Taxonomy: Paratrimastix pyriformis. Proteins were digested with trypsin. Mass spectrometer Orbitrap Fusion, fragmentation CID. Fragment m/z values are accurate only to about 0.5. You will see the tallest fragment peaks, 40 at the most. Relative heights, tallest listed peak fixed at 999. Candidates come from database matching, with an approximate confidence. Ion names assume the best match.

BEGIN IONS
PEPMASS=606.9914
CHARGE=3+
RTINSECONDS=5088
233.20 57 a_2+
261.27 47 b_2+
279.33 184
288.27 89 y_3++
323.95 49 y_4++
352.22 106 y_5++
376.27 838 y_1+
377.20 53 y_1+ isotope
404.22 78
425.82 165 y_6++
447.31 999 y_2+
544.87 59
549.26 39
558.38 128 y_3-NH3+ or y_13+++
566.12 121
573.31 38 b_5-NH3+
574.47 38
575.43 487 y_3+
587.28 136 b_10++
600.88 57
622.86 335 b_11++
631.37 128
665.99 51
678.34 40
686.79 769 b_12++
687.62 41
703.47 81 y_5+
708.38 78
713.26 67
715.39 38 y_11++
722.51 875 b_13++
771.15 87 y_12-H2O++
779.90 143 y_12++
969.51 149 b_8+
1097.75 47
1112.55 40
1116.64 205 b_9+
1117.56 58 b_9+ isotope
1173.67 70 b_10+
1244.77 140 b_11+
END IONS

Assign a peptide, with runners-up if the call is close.
FIEAEHELFGAQAK(+229.16) [99%]

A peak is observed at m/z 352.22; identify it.
The ion y_5++ accounts for m/z 352.22: the last 5 residues (GAQAK), charge 2+.